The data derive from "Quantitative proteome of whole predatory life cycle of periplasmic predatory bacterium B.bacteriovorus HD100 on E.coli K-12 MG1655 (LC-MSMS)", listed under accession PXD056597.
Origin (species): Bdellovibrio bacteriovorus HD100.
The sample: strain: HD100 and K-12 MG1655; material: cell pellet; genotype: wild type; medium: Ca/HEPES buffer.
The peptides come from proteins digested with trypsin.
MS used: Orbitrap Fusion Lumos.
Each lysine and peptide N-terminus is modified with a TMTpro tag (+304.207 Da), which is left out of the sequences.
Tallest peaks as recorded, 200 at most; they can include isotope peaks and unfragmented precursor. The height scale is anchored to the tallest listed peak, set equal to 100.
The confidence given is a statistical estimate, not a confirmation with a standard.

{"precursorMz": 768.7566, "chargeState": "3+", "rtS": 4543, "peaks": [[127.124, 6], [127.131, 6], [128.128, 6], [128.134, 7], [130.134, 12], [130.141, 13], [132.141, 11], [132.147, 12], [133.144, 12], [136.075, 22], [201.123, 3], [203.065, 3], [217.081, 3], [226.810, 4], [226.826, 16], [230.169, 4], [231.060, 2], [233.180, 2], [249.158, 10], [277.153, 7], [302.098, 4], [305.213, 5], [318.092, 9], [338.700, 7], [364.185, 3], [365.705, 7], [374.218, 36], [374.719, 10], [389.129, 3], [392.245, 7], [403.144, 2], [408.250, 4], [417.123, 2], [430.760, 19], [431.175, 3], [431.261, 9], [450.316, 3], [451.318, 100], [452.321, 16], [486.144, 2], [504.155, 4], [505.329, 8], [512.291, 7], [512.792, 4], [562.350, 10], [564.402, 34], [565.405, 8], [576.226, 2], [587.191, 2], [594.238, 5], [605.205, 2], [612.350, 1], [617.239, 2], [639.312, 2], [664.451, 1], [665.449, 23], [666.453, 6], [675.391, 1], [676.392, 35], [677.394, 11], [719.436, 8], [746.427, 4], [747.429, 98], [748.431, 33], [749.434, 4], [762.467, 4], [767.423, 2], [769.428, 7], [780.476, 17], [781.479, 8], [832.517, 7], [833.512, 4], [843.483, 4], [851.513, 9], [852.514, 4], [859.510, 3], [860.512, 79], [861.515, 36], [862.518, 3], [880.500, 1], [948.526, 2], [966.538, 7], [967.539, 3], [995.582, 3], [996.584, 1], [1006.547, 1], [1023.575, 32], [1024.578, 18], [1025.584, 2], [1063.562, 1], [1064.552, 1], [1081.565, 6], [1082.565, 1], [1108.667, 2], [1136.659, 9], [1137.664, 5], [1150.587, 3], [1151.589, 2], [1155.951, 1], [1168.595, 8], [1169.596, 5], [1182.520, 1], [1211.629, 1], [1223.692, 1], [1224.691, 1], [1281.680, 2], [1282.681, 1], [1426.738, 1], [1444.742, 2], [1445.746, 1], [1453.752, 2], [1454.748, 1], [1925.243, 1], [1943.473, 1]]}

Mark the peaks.
451.318 -> y1, 747.429 -> b5, 860.512 -> b6, 861.515 -> b6 13C, 676.392 -> b4, 564.402 -> y2, 748.431 -> b5 13C, 1023.575 -> b7, 665.449 -> y3, 136.075 -> Y immonium, 1024.578 -> b7 13C, 780.476 -> y4, 452.321 -> y1 13C, 130.141 -> tag reporter, 132.147 -> tag reporter, 133.144 -> tag reporter, 130.134 -> tag reporter, 677.394 -> b4 13C, 132.141 -> tag reporter, 249.158 -> internal IY-CO, 562.350 -> b3, 851.513 -> y5, 1136.659 -> b8, 318.092 -> internal SDD, 505.329 -> b2, 719.436 -> a5, 1168.595 -> y8, 781.479 -> y4 13C, 565.405 -> y2 13C, 966.538 -> y6, 277.153 -> internal IY, 392.245 -> b1, 832.517 -> a6, 128.134 -> tag reporter, 127.131 -> tag reporter, 1081.565 -> y7, 128.128 -> tag reporter, 666.453 -> y3 13C, 127.124 -> tag reporter, 305.213 -> intact tag, 1137.664 -> b8 13C, 1169.596 -> y8 13C, 843.483 -> b6-NH3, 302.098 -> internal DDA, 762.467 -> y4-H2O, 852.514 -> y5 13C, 749.434 -> b5 13C2, 431.175 -> internal LSDD, 217.081 -> internal DT, 995.582 -> a7, 201.123 -> internal LS, 364.185 -> internal YLS, 389.129 -> internal SDDA, 1150.587 -> y8-H2O, 967.539 -> y6 13C, 862.518 -> b6 13C2, 203.065 -> internal SD, 231.060 -> internal DD, 948.526 -> y6-H2O, 1444.742 -> y10, 1151.589 -> y8-H2O 13C, 1025.584 -> b7 13C2, 403.144 -> internal DADT, 1453.752 -> b11, 417.123 -> internal DDAD, 1281.680 -> y9, 1108.667 -> a8, 1282.681 -> y9 13C, 1063.562 -> y7-H2O, 1223.692 -> b9, 1006.547 -> b7-NH3, 996.584 -> a7 13C, 1082.565 -> y7 13C, 1224.691 -> b9 13C, 1454.748 -> b11 13C, 1445.746 -> y10 13C, 1426.738 -> y10-H2O

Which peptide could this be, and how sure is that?
1) SLGNAIYLSDDADTIK [secure, 99%]

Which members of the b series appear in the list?
b1, b2, b3, b4, b5, b6, b7, b8, b9 and b11.

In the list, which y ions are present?
y1, y2, y3, y4, y5, y6, y7, y8, y9 and y10.

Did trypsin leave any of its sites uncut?
No.